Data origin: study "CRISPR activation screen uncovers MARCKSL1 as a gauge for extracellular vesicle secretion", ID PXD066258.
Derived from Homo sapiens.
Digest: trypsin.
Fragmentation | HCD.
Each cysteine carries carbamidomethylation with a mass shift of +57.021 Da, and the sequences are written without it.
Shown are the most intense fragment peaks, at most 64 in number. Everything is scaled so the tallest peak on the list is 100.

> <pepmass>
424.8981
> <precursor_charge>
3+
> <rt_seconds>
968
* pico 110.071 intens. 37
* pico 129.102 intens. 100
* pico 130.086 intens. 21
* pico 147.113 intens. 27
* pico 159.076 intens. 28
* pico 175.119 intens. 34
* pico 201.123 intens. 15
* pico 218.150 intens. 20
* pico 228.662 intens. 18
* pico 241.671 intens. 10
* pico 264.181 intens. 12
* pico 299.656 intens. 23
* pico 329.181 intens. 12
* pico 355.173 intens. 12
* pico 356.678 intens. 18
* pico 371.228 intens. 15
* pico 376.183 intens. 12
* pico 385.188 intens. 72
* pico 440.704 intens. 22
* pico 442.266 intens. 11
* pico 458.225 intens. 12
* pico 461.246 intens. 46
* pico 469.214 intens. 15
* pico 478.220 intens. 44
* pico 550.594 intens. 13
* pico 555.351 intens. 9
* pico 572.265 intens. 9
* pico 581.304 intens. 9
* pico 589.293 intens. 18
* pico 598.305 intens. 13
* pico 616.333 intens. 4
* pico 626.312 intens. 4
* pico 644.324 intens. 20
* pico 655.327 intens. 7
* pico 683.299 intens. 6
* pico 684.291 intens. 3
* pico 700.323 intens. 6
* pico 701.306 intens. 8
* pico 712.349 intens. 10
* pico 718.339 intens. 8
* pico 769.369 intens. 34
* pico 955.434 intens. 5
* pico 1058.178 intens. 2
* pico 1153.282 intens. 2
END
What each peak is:
  147.113 y1
  218.150 y2
  589.293 y5
  718.339 y6
  371.228 b3
  555.351 b5
  129.102 y1-H2O
  130.086 y1-NH3
  201.123 y2-NH3
  329.181 y3-H2O
  458.225 y4-NH3
  572.265 y5-NH3
  700.323 y6-H2O
  701.306 y6-NH3
  442.266 KEIA internal
Proposed peptide: LKEIAENQEAK - 98%
Elemental formula: C54H93N15O20; Theoretical neutral mass: 1271.6721 Da; Precursor error: +0.3 ppm; Bond coverage: 5 of 10; Protein match: Apoptosis-stimulating of p53 protein 2 (TP53BP2, Q13625); Location: 179-189; Residues the ladder does not order: L1-E3, I4-A5, N7-E9